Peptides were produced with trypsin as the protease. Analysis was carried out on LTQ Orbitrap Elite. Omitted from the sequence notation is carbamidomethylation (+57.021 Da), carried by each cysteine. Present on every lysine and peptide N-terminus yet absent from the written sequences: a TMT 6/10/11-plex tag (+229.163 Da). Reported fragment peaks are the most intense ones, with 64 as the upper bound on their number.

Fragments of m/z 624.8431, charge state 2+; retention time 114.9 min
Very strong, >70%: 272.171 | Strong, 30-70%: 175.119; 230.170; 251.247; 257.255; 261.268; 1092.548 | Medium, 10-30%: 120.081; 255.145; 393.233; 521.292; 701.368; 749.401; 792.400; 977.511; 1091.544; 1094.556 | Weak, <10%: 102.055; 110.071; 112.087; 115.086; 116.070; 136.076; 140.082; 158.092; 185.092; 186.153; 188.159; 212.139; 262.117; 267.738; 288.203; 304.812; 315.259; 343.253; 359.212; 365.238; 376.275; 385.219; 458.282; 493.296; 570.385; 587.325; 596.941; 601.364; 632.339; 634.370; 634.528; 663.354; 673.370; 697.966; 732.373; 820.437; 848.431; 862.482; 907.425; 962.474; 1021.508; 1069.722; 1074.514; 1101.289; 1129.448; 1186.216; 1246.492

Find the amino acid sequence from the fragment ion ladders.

With m/z 624.8431 and charge 2+, the precursor has a neutral mass of 1247.672 Da.

Series: b; read from: N-terminus; start: a proton (1.007):
b1 393.233: +392.226 = Y with the terminal +229.16
b2 521.292: +128.059 = Q
b3 634.370: +113.078 = L/I
b4 749.401: +115.031 = D
b5 862.482: +113.081 = L/I
b6 977.511: +115.029 = D
Going from the last b ion to the whole peptide (MH+ minus water): 253.16 = possibly P + R (order not shown)

Result: YQLDLD[253.16 Da], incomplete where a mass is shown. Leu and Ile weigh the same, so both are written L.

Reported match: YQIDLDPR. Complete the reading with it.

253.16: PR, 253.154 by calculation
The peptide's calculated mass is 1247.671 Da.

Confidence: 98%
Marked peaks:
175.119,y1
272.171,y2
393.233,b1
521.292,b2
634.370,b3
749.401,b4
862.482,b5
977.511,b6
158.092,y1-17
255.145,y2-17
732.373,b4-17
365.238,a1
493.296,a2
112.087,imm. R-17
136.076,imm. Y
230.170,intact tag